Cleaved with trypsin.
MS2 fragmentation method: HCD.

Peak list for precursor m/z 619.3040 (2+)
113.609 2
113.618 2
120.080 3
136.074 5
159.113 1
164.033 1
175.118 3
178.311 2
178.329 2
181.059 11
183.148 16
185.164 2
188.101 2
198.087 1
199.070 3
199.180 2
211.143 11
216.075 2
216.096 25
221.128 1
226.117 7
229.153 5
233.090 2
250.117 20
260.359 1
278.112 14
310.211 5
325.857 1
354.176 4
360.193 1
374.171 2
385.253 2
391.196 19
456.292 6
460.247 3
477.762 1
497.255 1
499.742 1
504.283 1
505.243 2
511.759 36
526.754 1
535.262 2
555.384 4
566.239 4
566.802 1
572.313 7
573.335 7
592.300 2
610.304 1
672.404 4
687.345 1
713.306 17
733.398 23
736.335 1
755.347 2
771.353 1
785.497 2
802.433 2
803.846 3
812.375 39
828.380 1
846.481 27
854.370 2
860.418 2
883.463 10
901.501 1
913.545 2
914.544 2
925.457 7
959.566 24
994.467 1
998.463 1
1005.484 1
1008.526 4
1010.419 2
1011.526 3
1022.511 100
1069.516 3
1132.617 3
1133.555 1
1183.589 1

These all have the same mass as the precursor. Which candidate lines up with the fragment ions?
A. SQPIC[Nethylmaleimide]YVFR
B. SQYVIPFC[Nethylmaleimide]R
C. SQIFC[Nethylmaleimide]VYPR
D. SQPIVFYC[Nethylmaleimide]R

SQPIVFYC[Nethylmaleimide]R, choice D.

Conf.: almost certain, 99%
Annotation: 1022.511 y7; 812.375 y5; 511.759 y7(2+); 216.096 b2; 713.306 y4; 183.148 internal PI-CO; 211.143 internal PI; 925.457 y6; 226.117 internal QP; 136.074 Y immonium; 310.211 internal PIV; 566.239 y3; 120.080 F immonium; 199.070 b2-NH3; 175.118 y1; 188.101 a2; 610.304 precursor-H2O(2+); 1005.484 y7-NH3; 198.087 b2-H2O